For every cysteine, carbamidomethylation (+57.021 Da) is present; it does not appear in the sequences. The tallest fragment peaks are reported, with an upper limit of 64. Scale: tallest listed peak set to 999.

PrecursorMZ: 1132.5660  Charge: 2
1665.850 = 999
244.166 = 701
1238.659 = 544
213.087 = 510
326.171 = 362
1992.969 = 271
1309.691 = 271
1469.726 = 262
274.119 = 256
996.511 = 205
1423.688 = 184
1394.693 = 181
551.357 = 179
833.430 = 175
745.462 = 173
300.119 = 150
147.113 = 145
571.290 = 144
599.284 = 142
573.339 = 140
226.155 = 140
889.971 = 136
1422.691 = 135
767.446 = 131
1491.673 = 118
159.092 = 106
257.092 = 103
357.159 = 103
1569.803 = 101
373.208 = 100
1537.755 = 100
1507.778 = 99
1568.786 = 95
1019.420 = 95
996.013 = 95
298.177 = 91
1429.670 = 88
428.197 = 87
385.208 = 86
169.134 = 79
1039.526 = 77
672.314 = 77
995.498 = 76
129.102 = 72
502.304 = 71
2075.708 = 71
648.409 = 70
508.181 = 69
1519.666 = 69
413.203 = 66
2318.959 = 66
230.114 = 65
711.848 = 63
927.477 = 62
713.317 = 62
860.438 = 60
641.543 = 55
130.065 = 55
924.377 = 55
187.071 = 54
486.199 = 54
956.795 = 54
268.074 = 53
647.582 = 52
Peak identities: none
First choice: not identified
Measured neutral mass: 2263.117 Da

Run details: The protease here was trypsin. Spectra from Q Exactive.